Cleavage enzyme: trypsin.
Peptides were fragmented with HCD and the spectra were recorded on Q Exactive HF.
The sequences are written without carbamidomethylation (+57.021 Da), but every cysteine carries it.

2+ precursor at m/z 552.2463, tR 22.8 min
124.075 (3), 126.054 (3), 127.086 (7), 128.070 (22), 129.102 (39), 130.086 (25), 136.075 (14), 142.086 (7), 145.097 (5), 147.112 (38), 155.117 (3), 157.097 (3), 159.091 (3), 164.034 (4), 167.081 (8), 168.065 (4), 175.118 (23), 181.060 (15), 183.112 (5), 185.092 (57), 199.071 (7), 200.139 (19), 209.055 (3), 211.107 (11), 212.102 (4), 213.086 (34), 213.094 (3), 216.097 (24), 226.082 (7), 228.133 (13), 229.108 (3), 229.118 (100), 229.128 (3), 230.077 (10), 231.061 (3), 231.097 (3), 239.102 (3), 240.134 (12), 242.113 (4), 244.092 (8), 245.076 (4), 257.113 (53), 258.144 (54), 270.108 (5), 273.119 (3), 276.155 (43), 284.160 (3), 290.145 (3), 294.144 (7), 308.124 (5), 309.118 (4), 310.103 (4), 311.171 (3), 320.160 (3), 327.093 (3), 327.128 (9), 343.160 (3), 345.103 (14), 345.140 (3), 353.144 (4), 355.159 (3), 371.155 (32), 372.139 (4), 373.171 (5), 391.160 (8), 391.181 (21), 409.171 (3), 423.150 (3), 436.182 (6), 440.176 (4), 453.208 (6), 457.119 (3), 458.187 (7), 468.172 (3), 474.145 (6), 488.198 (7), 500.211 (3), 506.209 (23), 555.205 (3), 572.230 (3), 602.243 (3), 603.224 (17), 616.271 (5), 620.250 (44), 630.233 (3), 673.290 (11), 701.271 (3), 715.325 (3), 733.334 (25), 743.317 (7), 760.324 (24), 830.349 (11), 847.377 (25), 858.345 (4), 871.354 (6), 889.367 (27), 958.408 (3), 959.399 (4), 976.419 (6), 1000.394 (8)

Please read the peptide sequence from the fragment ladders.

At charge 2+, a precursor m/z of 552.2463 gives a neutral mass of 1102.478 Da.

y ladder (C-terminus first), start = water + proton (19.018):
y1 147.112: +128.094 = K
y2 276.155: +129.043 = E
y3 391.181: +115.026 = D
y4 506.209: +115.028 = D
y5 620.250: +114.041 = N
y6 733.334: +113.084 = L/I
y7 847.377: +114.043 = N
y8 976.419: +129.042 = E
How far from the last y ion to MH+? 127.07 = T with the terminal +26.02

b ions read from the N-terminal end; the starting point is a proton (1.007):
b1 128.070: +127.063 = T with the terminal +26.02
b2 257.113: +129.043 = E
b3 371.155: +114.042 = N

The matched sequence, (+26)-TENLNDDEK, has a theoretical mass of 1102.478 Da. The ladders do not distinguish L from I.

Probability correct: 85%
Identified fragments: {"a(2)": 229.118, "y(2)-H2O": 258.144, "b(2)": 257.113, "y(5)": 620.250, "y(2)": 276.155, "y(1)-H2O": 129.102, "y(1)": 147.112, "b(3)": 371.155, "y(1)-NH3": 130.086, "y(6)": 733.334, "y(7)": 847.377, "EN-CO internal": 216.097, "y(4)": 506.209, "b(1)": 128.070, "y(3)": 391.181, "NL-CO internal": 200.139, "y(5)-NH3": 603.224, "NDD internal": 345.103, "NL internal": 228.133, "y(7)-NH3": 830.349, "ND internal": 230.077, "EN internal": 244.092, "EN-H2O internal": 226.082, "y(4)-H2O": 488.198, "LNDD internal": 458.187, "y(8)": 976.419, "NDDE internal": 474.145, "y(3)-H2O": 373.171, "DE internal": 245.076, "y(8)-NH3": 959.399, "b(3)-H2O": 353.144, "y(8)-H2O": 958.408, "DD internal": 231.061, "b(2)-H2O": 239.102, "y(5)-H2O": 602.243, "a(3)": 343.160, "y(6)-H2O": 715.325}